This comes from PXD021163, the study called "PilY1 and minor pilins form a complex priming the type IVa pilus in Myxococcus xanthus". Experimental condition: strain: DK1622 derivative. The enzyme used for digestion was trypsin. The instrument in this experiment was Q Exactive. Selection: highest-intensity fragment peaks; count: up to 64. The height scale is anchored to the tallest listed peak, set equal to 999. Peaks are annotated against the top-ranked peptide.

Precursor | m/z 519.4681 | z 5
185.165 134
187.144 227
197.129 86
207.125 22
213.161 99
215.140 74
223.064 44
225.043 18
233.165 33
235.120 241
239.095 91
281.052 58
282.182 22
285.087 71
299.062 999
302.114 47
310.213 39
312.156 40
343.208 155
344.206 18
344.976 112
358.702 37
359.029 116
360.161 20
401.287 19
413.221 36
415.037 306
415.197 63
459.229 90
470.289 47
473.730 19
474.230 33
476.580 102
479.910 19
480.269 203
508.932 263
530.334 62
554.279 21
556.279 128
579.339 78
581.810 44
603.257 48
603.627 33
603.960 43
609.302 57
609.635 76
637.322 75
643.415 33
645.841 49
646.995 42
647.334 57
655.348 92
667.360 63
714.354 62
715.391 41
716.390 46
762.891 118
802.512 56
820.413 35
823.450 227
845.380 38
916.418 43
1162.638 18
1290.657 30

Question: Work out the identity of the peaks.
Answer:
  343.208 y3
  480.269 y4
  579.339 y5
  716.390 y6
  358.702 y6++
  581.810 y10++
  1290.657 y11
  645.841 y11++
  714.354 y12++
  476.580 y12+++
  762.891 y13++
  508.932 y13+++
  820.413 y14++
  609.302 y15+++
  646.995 y16+++
  213.161 b2
  344.206 b3
  459.229 b4
  556.279 b5
  655.348 b6
  637.322 y11-NH3++
  185.165 a2
  310.213 internal-PVL
  312.156 internal-DPV
  360.161 internal-LMD
  415.197 internal-LWD
  609.635 y15+++ isotope
  647.334 y16+++ isotope

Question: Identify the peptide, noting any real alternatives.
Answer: VLMDPVLWDPHQEGLFHVHPAR
Match confidence: firm
Likely also present: RMEEGLEALELLR, charge 3, m/z 520.28; its peaks: y3 401.287, b5 603.257, y5 643.415, b7 845.380, b8 916.418